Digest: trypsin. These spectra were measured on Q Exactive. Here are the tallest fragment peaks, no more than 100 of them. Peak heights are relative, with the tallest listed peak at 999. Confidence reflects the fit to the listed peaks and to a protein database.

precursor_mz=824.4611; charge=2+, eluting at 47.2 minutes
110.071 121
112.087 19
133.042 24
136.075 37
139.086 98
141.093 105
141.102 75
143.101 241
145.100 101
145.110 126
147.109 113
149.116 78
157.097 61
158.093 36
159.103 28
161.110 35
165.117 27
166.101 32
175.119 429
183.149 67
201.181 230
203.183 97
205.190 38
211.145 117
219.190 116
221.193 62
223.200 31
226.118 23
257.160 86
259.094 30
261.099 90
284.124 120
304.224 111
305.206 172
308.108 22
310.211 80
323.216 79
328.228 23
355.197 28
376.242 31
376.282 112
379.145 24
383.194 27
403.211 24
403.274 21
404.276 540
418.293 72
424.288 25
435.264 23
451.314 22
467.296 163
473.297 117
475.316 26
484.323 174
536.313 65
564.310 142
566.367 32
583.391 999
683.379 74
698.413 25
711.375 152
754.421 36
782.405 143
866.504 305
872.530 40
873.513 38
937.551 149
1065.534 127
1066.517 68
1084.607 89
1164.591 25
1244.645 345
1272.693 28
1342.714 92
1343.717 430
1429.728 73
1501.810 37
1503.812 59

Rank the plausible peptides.
1. [iTRAQ8plex]-VC[Carbamidomethyl]FAPADVPLVR 99%

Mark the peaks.
112.087 → immonium R-NH3
133.042 → immonium C(cam)
158.093 → y1-NH3
175.119 → y1
183.149 → internal-PL-CO
211.145 → internal-PL
257.160 → y2-NH3
284.124 → internal-PAD
310.211 → internal-VPL
376.282 → a1
379.145 → internal-C[Carbamidomethyl]FA
383.194 → internal-PADV
404.276 → b1
467.296 → y4-NH3
484.323 → y4
536.313 → a2
564.310 → b2
566.367 → y5-NH3
583.391 → y5
683.379 → a3
698.413 → y6
711.375 → b3
754.421 → a4
782.405 → b4
866.504 → y8
937.551 → y9
1065.534 → b7
1084.607 → y10
1164.591 → b8
1244.645 → y11

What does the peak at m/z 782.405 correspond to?
m/z 782.405 is identified as b4, representing the first 4 residues (VCFA), charge 1+.

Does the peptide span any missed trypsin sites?
None were missed.

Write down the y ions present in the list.
y1, y4, y5, y6, y8, y9, y10 and y11.